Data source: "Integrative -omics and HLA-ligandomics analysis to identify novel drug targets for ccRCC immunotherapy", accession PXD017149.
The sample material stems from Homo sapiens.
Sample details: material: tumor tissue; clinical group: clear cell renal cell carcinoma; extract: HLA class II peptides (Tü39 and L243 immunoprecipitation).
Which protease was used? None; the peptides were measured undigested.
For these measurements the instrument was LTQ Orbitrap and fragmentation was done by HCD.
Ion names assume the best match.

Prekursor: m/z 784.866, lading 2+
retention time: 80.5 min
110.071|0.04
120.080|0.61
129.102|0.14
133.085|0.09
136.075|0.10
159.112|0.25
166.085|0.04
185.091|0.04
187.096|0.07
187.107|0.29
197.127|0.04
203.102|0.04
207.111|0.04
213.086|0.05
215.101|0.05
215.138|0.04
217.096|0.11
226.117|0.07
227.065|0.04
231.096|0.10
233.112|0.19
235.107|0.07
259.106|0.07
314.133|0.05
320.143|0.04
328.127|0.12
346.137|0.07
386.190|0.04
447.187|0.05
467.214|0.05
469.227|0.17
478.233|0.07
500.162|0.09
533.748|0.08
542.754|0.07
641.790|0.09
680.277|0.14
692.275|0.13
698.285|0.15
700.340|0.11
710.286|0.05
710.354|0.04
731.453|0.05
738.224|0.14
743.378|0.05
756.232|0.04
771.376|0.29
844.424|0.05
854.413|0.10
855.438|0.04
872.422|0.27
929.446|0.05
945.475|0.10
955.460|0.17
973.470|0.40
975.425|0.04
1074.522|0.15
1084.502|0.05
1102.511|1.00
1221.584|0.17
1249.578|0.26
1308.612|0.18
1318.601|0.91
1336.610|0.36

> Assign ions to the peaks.
233.112 (y2 +VD), 320.143 (y3 +S), 467.214 (y4 +F), 700.340 (b6), 771.376 (b7 +A), 386.190 (b7^2+), 872.422 (b8 +T), 973.470 (b9 +T), 1102.511 (b10 +E), 1249.578 (b11 +F), 1336.610 (b12 +S), 215.101 (y2-H2O), 854.413 (b8-H2O), 955.460 (b9-H2O), 478.233 (b9-H2O^2+), 1084.502 (b10-H2O), 542.754 (b10-H2O^2+), 1318.601 (b12-H2O), 743.378 (a7), 844.424 (a8), 945.475 (a9), 1074.522 (a10), 1221.584 (a11), 1308.612 (a12), 159.112 (internal SV-CO), 185.091 (internal TT-H2O), 187.107 (internal SV), 203.102 (internal TT), 207.111 (internal FS-CO), 213.086 (internal TE-H2O), 217.096 (internal FS-H2O), 231.096 (internal TE), 235.107 (internal FS), 120.080 (imm F)

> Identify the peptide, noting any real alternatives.
[Gln->pyro-Glu]-QGVFREATTEFSVD, firm

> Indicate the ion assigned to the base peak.
Ion b10 is the peak at m/z 1102.511: the first 10 residues (QGVFREATTE), charge 1+.

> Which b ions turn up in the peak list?
b6, b7, b8, b9, b10, b11 and b12.

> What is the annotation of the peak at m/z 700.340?
m/z 700.340 is assigned as b6, that is, the first 6 residues (QGVFRE), charge 1+.

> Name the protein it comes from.
Filamin-A (FLNA, P21333), residues 1268 to 1281.